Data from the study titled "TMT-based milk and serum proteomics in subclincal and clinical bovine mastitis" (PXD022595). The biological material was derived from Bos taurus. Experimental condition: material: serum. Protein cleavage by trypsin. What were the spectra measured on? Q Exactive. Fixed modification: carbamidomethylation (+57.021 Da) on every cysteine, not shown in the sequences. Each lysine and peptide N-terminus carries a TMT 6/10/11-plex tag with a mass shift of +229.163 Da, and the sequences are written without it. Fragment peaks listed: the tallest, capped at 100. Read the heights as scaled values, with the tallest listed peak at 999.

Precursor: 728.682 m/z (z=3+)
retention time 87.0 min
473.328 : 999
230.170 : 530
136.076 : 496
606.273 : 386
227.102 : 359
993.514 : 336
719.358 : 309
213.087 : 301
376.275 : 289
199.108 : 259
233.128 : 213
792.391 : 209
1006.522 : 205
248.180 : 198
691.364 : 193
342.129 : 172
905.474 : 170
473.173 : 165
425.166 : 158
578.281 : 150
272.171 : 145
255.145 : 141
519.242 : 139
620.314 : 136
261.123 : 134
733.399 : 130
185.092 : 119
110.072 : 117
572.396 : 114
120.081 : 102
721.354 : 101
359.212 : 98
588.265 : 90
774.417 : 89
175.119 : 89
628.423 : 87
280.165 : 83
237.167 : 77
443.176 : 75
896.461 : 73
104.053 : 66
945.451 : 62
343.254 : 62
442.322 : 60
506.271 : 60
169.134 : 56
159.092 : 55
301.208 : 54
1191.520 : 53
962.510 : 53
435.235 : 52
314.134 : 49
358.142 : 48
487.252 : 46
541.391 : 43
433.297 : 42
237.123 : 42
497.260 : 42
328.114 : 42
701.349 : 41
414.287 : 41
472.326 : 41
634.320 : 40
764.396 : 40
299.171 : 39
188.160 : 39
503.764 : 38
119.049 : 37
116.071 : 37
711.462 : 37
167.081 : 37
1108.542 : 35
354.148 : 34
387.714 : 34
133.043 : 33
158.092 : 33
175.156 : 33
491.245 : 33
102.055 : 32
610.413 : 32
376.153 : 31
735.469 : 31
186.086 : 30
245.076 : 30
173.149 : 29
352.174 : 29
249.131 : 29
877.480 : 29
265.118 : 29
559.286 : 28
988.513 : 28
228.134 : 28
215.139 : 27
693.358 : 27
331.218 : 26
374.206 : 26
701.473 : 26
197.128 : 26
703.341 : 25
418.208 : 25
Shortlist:
* ECSIPEMDPYLNAYPR, confident, 99%
Mods: only the fixed ones
Matched intensity: 41%
Cleavages seen: 14 of 15
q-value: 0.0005
Residues whose order the peaks leave open: P5-E6
Marked peaks: 230.170 intact tag, 136.076 immonium Y, 606.273 b3, 993.514 y8, 719.358 b4, 691.364 a4, 473.173 int PEMD, 578.281 a3, 272.171 y2, 255.145 y2-NH3, 519.242 b2, 620.314 y5, 733.399 y6, 359.212 b1, 588.265 b3-H2O, 175.119 y1, 896.461 y7, 104.053 immonium M, 945.451 b6, 506.271 y4, 1191.520 b8, 435.235 y3, 358.142 int PEM, 497.260 y8(2+), 701.349 b4-H2O, 299.171 int LNA, 1108.542 y9, 133.043 immonium C(cam), 158.092 y1-NH3, 491.245 a2, 102.055 immonium E, 559.286 int PYLNA, 331.218 a1, 374.206 int PYL, 418.208 y3-NH3